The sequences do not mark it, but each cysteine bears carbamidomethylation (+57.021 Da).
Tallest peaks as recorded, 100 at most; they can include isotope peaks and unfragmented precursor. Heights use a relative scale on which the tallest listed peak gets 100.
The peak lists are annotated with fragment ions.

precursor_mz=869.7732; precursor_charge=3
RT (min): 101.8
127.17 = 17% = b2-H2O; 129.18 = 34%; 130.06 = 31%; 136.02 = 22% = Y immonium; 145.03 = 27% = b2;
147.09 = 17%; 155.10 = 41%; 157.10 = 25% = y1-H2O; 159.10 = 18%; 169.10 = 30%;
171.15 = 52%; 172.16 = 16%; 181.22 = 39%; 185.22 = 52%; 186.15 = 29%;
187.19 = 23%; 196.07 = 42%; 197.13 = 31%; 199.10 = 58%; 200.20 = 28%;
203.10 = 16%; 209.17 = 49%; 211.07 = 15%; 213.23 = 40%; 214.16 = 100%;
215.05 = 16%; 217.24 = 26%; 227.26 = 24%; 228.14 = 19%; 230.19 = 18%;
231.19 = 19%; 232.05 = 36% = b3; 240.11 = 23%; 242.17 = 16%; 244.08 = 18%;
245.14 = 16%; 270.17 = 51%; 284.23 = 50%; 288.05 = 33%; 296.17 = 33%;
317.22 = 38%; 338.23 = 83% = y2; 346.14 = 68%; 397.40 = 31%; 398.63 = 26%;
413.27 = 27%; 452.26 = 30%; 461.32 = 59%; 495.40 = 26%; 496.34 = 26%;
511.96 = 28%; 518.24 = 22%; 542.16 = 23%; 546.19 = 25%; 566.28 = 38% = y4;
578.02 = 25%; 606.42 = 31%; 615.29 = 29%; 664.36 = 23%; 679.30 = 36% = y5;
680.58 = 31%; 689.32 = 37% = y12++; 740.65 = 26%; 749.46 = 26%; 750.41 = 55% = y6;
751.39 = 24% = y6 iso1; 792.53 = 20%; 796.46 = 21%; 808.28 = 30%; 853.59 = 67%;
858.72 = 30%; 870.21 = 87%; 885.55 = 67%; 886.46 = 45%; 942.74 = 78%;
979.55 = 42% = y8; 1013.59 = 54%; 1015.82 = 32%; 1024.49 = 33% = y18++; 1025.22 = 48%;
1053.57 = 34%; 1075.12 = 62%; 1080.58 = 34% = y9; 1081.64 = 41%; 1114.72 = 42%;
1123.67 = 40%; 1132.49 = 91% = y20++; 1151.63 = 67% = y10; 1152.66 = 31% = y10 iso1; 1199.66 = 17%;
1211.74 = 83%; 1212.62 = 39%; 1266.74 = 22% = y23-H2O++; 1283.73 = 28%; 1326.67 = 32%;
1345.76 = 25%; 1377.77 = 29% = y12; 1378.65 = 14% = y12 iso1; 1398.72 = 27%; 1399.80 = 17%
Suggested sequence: GSSLDTAFNEAHILATTQAIVEYR
Match confidence: 0.99
Not ruled out: none
Modifications: none
Elemental formula: C114H179N31O39
Calculated monoisotopic mass: 2606.2976 Da
Precursor mass error: +0.0 ppm
Share of listed intensity explained: 21%
Organism: Mycolicibacterium smegmatis

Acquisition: The sample derives from Mycolicibacterium smegmatis. Experimental condition: material: whole cells; medium: Middlebrook 7H9; time: mid-exponential phase (OD600 0.8); genotype: nagA deletion mutant. Enzymatic digestion was performed using trypsin. These spectra were measured on Orbitrap Fusion. Fragment tolerance: 0.5 m/z.